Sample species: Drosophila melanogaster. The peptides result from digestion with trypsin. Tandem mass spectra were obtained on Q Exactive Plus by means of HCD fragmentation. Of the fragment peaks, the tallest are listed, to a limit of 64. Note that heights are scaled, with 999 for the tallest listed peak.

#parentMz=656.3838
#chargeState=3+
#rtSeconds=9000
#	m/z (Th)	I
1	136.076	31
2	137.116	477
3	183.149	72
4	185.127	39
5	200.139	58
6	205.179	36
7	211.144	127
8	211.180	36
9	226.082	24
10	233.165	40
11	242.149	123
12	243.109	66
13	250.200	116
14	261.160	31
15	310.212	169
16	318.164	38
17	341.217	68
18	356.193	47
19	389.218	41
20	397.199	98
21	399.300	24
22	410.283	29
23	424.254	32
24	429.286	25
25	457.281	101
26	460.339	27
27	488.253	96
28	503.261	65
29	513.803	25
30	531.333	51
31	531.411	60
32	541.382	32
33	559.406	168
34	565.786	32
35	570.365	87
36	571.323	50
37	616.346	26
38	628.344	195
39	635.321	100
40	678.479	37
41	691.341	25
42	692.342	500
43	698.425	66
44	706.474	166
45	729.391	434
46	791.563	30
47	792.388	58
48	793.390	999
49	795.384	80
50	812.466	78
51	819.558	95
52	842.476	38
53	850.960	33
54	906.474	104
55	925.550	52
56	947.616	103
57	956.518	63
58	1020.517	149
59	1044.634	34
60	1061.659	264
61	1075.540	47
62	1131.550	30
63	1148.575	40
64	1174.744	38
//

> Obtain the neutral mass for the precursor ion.
First m/z − 1.00728, then × 3: 1966.130 Da.

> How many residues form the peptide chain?
A total of 17 residues.

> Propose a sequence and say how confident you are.
K[Label:13C(6)15N(2)]IPLVFLQNITGFM[Oxidation]VGR[Label:13C(6)15N(4)] [99%]

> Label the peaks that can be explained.
y1: 185.127
y2: 242.149
y3: 341.217
y4: 488.253
y5: 635.321
y5++: 318.164
y6: 692.342
y7: 793.390
y7++: 397.199
y8: 906.474
y9: 1020.517
y10: 1148.575
b2: 250.200
b4: 460.339
b5: 559.406
b6: 706.474
b7: 819.558
b7++: 410.283
b8: 947.616
b9: 1061.659
b9++: 531.333
b10: 1174.744
y4-CH4SO: 424.254
y5-CH4SO: 571.323
y6-CH4SO: 628.344
y7-CH4SO: 729.391
y8-CH4SO: 842.476
y9-CH4SO: 956.518
y10-NH3: 1131.550
y10-H2O++: 565.786
y15-NH3++: 850.960
b9-NH3: 1044.634
a5: 531.411
a6: 678.479
a7: 791.563
IP-CO internal: 183.149
IP internal: 211.144
FL-CO internal: 233.165
QN internal: 243.109
FL internal: 261.160
PLV internal: 310.212
LQN internal: 356.193
FLQ internal: 389.218
PLVF internal: 457.281
FLQN internal: 503.261
PLVFL internal: 570.365
PLVFLQ internal: 698.425

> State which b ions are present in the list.
b2, b4, b5, b6, b7, b8, b9 and b10.

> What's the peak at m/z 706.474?
mz=706.474; ion=b6; description=the first 6 residues (KIPLVF), charge 1+

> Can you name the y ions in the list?
y1, y2, y3, y4, y5, y6, y7, y8, y9 and y10.